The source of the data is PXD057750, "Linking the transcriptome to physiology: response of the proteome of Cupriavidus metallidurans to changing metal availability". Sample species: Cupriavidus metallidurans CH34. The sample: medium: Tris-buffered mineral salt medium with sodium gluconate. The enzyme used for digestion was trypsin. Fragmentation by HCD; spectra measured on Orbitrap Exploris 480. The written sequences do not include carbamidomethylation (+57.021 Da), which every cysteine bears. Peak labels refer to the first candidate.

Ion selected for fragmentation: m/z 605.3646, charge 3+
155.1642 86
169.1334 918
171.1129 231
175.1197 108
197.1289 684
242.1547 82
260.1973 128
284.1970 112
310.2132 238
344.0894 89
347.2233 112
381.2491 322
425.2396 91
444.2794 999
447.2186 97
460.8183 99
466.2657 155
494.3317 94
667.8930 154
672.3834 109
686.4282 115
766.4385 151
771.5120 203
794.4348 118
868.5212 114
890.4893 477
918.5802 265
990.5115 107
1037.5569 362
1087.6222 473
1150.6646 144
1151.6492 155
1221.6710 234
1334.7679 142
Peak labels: 260.1973 [y2], 347.2233 [y3], 444.2794 [y4], 890.4893 [y8], 1037.5569 [y9], 1150.6646 [y10], 1221.6710 [y11], 1334.7679 [y12], 667.8930 [y12 2+], 171.1129 [b2], 284.1970 [b3], 381.2491 [b4], 169.1334 [PV-CO internal], 197.1289 [PV internal], 310.2132 [IPV internal], 447.2186 [PVID(na) internal], 494.3317 [PVIAL internal]
Sequence: LGIPVIALFPVIDPSLK plus a sodium ion in place of a proton (+21.982 Da), site not determined, probability 90%
Source protein: Delta-aminolevulinic acid dehydratase (hemB, Q1LI68)
Protein positions: 72-88
Neutral mass: 1813.072 Da